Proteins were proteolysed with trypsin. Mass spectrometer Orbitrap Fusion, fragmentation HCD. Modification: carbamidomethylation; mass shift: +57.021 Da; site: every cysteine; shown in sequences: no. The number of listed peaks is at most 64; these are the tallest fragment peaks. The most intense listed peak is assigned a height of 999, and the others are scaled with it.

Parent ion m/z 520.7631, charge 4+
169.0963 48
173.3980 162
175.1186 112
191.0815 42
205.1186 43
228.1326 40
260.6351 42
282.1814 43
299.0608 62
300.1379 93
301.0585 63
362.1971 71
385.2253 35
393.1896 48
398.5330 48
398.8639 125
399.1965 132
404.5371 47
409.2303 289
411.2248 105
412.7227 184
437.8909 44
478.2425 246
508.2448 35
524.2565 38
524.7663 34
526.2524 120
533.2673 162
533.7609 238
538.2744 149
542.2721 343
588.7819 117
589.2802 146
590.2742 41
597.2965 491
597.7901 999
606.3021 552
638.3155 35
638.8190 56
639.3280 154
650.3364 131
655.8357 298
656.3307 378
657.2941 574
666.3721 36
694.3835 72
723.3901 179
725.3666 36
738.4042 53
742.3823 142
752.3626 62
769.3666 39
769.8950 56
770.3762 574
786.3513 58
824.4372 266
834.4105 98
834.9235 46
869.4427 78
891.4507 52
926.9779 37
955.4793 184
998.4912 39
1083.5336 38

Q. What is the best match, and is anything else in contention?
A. MPAIQ[Deamidated]DLVQQMTGKEPHR, 95%

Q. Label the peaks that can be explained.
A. {"int PA": 169.10, "y1": 175.12, "y3++": 205.12, "int VQ": 228.13, "y4-H2O++": 260.64, "int PAI": 282.18, "b3": 300.14, "y6++": 362.20, "y10+++": 404.54, "y3": 409.23, "int PAIQ[Deamidated]": 411.22, "y7++": 412.72, "y8++": 478.24, "b5-H2O": 524.26, "int PAIQ[Deamidated]D": 526.25, "y9-H2O++": 533.27, "y9-NH3++": 533.76, "y4": 538.27, "y10-H2O++": 597.30, "y10-NH3++": 597.79, "y10++": 606.30, "y17+++": 650.34, "y11++": 655.84, "b6": 657.29, "y5": 666.37, "y6": 723.39, "a7": 742.38, "b7-H2O": 752.36, "y13++": 769.90, "b7": 770.38, "y7": 824.44, "y14++": 834.41, "b8": 869.44, "y8": 955.48, "y9": 1083.53}

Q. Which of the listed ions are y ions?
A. y1, y3, y4, y5, y6, y7, y8, y9, y10, y11, y13, y14 and y17.